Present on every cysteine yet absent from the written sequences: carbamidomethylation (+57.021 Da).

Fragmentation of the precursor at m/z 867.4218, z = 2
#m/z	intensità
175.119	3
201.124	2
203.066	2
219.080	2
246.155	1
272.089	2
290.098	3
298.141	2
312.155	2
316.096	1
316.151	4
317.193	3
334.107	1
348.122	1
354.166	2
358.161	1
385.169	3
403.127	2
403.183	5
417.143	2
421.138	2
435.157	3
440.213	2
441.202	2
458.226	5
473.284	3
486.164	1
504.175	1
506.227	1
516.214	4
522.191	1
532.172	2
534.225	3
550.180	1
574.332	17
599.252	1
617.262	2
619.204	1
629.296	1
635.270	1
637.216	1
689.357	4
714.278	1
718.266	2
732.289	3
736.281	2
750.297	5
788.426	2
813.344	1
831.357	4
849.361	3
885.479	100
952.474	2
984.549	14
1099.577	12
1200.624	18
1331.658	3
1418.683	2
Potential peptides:
  LSDSMTDVPVDTGVAAR (99%)
Elemental formula: C71H120N20O28S; Monoisotopic mass: 1732.8302 Da; From protein: Tumor protein D54 (TPD52L2, O43399); Location: 18-34; Measured neutral mass: 1732.829 Da
Identified fragments: 175.119 = y1, 201.124 = b2, 203.066 = internal-SD, 219.080 = internal-SM, 246.155 = y2, 272.089 = internal-SDS-H2O, 290.098 = internal-SDS, 298.141 = b3-H2O, 312.155 = internal-DVP, 316.096 = internal-DSM-H2O, 316.151 = b3, 317.193 = y3, 334.107 = internal-DSM, 348.122 = internal-MTD, 385.169 = b4-H2O, 403.183 = b4, 421.138 = internal-SDSM, 435.157 = internal-DSMT, 473.284 = y5, 506.227 = a5, 516.214 = b5-H2O, 534.225 = b5, 574.332 = y6, 617.262 = b6-H2O, 635.270 = b6, 689.357 = y7, 732.289 = b7-H2O, 750.297 = b7, 788.426 = y8, 831.357 = b8-H2O, 849.361 = b8, 885.479 = y9, 984.549 = y10, 1099.577 = y11, 1200.624 = y12, 1331.658 = y13, 1418.683 = y14

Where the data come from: Taxonomy: Homo sapiens. Precursor fragmentation: HCD.